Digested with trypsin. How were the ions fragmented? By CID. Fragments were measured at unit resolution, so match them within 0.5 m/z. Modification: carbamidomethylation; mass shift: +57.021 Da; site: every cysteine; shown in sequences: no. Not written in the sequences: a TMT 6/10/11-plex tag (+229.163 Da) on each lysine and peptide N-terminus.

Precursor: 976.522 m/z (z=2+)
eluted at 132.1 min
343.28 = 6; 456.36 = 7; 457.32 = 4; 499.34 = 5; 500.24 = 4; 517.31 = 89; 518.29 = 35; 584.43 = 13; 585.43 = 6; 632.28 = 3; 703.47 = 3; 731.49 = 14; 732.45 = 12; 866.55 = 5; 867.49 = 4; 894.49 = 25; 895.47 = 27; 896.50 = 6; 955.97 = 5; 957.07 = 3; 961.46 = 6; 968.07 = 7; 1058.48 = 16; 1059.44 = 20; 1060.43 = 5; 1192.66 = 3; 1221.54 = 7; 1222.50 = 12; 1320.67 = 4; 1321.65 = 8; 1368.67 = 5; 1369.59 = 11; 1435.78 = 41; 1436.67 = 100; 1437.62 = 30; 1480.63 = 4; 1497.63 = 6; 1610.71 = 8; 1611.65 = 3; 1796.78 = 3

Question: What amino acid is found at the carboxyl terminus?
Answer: R = arginine.

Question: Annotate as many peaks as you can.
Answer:
517.31	y(5)
1435.78	b(10)
518.29	y(5) M+1
894.49	b(5)
1058.48	y(10)
731.49	b(4)
584.43	b(3)
456.36	b(2)
1221.54	y(11)
343.28	b(1)
961.46	y(9)
585.43	b(3) M+1
866.55	a(5)
1368.67	y(12)
499.34	y(5)-H2O
1320.67	b(9)
703.47	a(4)
632.28	y(6)

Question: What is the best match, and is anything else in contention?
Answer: LLQFYPSLEDPASSR
Conf.: confident, 99%
Other candidates: none close

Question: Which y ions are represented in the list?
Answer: y5, y6, y9, y10, y11 and y12.

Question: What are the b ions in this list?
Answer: b1, b2, b3, b4, b5, b9 and b10.

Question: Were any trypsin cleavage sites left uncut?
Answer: There are none.

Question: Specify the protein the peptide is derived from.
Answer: Linker for activation of T-cells family member 2 (LAT2, Q9GZY6), residues 80 to 94.